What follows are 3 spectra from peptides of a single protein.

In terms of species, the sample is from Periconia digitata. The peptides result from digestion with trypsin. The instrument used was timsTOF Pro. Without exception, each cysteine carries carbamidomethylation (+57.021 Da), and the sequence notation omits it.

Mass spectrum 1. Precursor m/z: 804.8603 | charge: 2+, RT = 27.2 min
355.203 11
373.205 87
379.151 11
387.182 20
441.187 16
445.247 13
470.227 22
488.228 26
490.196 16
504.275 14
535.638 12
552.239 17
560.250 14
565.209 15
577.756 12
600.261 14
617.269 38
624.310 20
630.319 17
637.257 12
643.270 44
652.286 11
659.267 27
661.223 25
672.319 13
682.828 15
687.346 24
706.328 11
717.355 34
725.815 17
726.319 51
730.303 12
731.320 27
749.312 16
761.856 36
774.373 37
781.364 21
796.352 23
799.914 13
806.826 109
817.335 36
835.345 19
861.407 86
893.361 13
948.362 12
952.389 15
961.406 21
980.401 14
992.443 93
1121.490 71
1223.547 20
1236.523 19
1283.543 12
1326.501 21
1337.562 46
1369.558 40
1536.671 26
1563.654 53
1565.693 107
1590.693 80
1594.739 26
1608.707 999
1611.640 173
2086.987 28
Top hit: ASLDTEMSGSWAPEK (0.99)
Fragment matches: 355.203 is y3-H2O | 373.205 is y3 | 387.182 is b4 | 470.227 is b5-H2O | 488.228 is b5 | 552.239 is y10-H2O^2 | 617.269 is b6 | 630.319 is y5 | 717.355 is y6 | 725.815 is y13^2 | 730.303 is b7-H2O | 774.373 is y7 | 796.352 is prec-NH3^2 | 817.335 is b8-H2O | 835.345 is b8 | 861.407 is y8 | 992.443 is y9 | 1121.490 is y10 | 1236.523 is b12 | 1337.562 is y12 | 1608.707 is prec

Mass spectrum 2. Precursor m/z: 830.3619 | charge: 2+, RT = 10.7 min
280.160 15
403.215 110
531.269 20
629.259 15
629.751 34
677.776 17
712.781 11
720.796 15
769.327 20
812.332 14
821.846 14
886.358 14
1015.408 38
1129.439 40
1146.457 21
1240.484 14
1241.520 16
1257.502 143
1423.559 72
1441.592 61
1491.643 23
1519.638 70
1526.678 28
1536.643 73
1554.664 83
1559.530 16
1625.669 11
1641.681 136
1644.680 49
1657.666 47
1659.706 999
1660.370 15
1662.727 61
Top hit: NRGEENEGENQPSLS (0.99)
Fragment matches: 403.215 is y4 | 531.269 is y5 | 629.259 is b11^2 | 677.776 is b12^2 | 712.781 is b13-NH3^2 | 769.327 is b14-NH3^2 | 821.846 is prec-NH3^2 | 886.358 is b8 | 1015.408 is b9 | 1129.439 is b10 | 1240.484 is b11-NH3 | 1257.502 is b11 | 1423.559 is b13-H2O | 1441.592 is b13 | 1526.678 is a14 | 1536.643 is b14-H2O | 1554.664 is b14 | 1659.706 is prec

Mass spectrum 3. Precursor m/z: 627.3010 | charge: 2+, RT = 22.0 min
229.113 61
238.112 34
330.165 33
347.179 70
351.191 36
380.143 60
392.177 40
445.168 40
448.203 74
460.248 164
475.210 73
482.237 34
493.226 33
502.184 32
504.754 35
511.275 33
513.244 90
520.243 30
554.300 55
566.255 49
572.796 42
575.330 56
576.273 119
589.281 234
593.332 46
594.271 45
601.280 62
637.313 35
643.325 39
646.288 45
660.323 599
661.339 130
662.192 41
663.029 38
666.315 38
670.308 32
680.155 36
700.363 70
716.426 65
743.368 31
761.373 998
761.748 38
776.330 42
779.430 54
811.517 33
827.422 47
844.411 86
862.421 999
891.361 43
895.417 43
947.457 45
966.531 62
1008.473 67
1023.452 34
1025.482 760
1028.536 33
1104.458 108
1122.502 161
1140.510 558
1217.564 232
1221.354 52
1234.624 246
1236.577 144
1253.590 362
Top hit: IDYTTAELDGR (0.99)
Fragment matches: 380.143 is int. DYT | 392.177 is b3 | 460.248 is y4 | 475.210 is b4-H2O | 493.226 is b4 | 513.244 is y9^2 | 594.271 is b5 | 660.323 is y6 | 743.368 is y7-H2O | 761.373 is y7 | 844.411 is y8-H2O | 862.421 is y8 | 1025.482 is y9 | 1122.502 is y10-H2O | 1140.510 is y10 | 1253.590 is prec

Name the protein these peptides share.
Uncharacterized protein (PDIGIT_LOCUS8243, A0A9W4XRS5).

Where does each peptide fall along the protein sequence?
ASLDTEMSGSWAPEK (86-100), NRGEENEGENQPSLS (146-160), IDYTTAELDGR (163-173).

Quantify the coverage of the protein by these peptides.
41 of the 302 residues, or 14%.